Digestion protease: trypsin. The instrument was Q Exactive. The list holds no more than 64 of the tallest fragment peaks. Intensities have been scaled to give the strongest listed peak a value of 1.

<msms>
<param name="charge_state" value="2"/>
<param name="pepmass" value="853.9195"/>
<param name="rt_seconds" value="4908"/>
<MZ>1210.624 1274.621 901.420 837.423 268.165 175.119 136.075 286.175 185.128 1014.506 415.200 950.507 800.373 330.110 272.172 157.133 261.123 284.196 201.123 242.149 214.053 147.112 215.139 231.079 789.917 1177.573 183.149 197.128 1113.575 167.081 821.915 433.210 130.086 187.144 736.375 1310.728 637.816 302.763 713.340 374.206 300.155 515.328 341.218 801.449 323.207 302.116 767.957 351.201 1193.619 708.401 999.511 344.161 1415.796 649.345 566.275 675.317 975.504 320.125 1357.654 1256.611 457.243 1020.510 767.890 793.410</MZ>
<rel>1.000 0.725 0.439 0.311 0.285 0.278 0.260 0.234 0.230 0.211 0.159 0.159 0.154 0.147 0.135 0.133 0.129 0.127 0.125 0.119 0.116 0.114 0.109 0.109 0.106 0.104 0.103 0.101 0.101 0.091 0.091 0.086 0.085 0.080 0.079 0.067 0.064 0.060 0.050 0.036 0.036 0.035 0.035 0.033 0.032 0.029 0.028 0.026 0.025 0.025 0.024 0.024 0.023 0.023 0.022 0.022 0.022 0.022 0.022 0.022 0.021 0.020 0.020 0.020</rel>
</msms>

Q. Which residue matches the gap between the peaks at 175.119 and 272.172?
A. The interval measures 97.053 and matches proline (P), residue mass 97.053.

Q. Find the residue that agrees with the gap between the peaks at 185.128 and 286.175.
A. The interval measures 101.047 and matches threonine (T), residue mass 101.048.

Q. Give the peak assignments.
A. 175.119 y1 +R, 272.172 y2 +P, 566.275 y4 +FM[Oxidation], 713.340 y5 +F, 800.373 y6 +S, 901.420 y7 +T, 1014.506 y8 +I, 1177.573 y9 +Y, 1274.621 y10 +P, 637.816 y10^2, 185.128 b2 +LA, 286.175 b3 +T, 433.210 b4 +M[Oxidation], 649.345 y5-CH4SO, 736.375 y6-CH4SO, 837.423 y7-CH4SO, 950.507 y8-CH4SO, 1113.575 y9-CH4SO, 1210.624 y10-CH4SO, 1256.611 y10-H2O, 1357.654 y11-CH4SO, 268.165 b3-H2O, 415.200 b4-H2O, 675.317 b6-H2O, 157.133 a2, 821.915 precursor-CH4SO^2, 187.144 internal IT-CO, 197.128 internal IT-H2O, 215.139 internal IT, 261.123 internal PY, 302.116 internal ATM[Oxidation]-H2O, 320.125 internal ATM[Oxidation], 374.206 internal PYI, 136.075 Y immonium

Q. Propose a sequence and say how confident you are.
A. LATM[Oxidation]PYITSFFM[Oxidation]PR
Conf.: confident, 99%
Close rivals: -

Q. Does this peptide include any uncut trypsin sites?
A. No missed cleavages.

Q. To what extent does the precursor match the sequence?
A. The error is +2.1 ppm relative to the theoretical m/z of 853.9177.

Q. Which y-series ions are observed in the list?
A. y1, y2, y4, y5, y6, y7, y8, y9 and y10.